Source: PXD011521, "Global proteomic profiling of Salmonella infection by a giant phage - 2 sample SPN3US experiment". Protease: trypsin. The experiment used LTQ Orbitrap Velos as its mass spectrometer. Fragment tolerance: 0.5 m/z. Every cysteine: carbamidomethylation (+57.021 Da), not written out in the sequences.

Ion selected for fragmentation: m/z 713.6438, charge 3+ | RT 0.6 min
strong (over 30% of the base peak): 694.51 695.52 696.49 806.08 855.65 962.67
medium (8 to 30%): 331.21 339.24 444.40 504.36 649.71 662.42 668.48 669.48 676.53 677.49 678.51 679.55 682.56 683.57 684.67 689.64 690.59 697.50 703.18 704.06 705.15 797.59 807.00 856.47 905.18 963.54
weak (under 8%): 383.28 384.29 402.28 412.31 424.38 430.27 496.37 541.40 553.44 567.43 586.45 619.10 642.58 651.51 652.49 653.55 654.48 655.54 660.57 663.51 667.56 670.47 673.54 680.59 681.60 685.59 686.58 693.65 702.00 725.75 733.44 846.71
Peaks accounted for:
| m/z | ion |
|---|---|
| 504.36 | y4 |
| 662.42 | y6 +SA |
| 733.44 | y7 +A |
| 676.53 | y12 2+ |
| 806.08 | y14 2+ +CV |
| 855.65 | y15 2+ +V |
| 905.18 | y16 2+ +V |
| 962.67 | y17 2+ +D |
| 331.21 | b3 +SQD |
| 430.27 | b4 +V |
| 704.06 | b12 2+ |
| 663.51 | y6 isotope |
Peptide candidates:
1. SQDVVCVDDHNHASAPMTR: 99%
Chemical formula: C85H135N29O32S2 | Calculated monoisotopic mass: 2137.9269 Da | Mass error: -8.1 ppm | Explained intensity: 29% | Bond coverage: 8 of 18 | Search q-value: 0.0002